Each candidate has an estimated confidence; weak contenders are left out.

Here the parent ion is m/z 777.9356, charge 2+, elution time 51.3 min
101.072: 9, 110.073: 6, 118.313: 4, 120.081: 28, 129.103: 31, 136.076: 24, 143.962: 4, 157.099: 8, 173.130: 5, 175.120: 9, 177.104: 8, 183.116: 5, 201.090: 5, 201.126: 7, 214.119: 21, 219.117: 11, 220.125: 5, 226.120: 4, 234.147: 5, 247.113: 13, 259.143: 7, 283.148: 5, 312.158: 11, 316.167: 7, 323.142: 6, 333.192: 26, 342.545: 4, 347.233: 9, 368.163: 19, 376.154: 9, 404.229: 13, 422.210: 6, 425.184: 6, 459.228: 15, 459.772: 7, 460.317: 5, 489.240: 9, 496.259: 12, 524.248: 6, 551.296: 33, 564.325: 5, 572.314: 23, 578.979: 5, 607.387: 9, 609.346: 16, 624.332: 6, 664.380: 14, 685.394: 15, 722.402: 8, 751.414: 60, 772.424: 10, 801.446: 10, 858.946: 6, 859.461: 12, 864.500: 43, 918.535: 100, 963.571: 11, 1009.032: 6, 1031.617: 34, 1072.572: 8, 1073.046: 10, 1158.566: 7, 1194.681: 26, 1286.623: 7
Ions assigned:
234.147 → y2 +SK
347.233 → y3 +I
460.317 → y4 +I
607.387 → y5 +F
722.402 → y6 +D
918.535 → y8 +PV
459.772 → y8^2
1031.617 → y9 +L
1194.681 → y10 +Y
157.099 → b2 +GV
214.119 → b3 +G
524.248 → b5 +FY
129.103 → a2
496.259 → a5
312.158 → int. PVD
368.163 → int. GFY
459.228 → int. PVDF
572.314 → int. PVDFI
685.394 → int. PVDFII
120.081 → immonium F
136.076 → immonium Y
Best candidate: GVGFYLPVDFIISK
Conf.: 99%
Molecular formula: C77H115N15O19; Calculated monoisotopic mass: 1553.8494 Da; Intensity explained: 47%; Bond coverage: 10 of 13; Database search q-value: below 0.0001; Protein: Phosphoglycerate kinase (pgk, A0A4P6HL23); Measured neutral mass: 1553.857 Da; Order taken from the database: G1-V2, P7-V8, S13-K14
Looks chimeric with: M(+15.99)VELLKQPQYKPMNVAEQVISLFAGTR (4+, m/z 777.42): y1 175.120, b2 247.113, y3 333.192, b3 376.154, y4 404.229, b4 489.240, y5 551.296, y6 664.380, y7 751.414, y8 864.500, y9 963.571

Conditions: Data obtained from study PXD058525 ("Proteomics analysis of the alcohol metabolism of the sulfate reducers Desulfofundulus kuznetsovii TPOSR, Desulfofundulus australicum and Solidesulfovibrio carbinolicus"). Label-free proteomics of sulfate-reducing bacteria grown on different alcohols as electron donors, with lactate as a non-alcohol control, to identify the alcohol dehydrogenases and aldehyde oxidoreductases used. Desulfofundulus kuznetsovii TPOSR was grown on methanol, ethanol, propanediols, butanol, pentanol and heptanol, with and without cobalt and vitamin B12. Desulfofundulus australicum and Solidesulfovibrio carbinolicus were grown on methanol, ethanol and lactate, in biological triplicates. The sample: material: cells; genotype: wild type; treatment: electron donor: methanol; dose: 20 mM; medium: sulfate basal medium with cobalt and vitamin B12; time: mid-exponential phase. Peptides were generated by digestion with trypsin. The peptide ions were fragmented by HCD; the mass spectrometer was Orbitrap Exploris 480.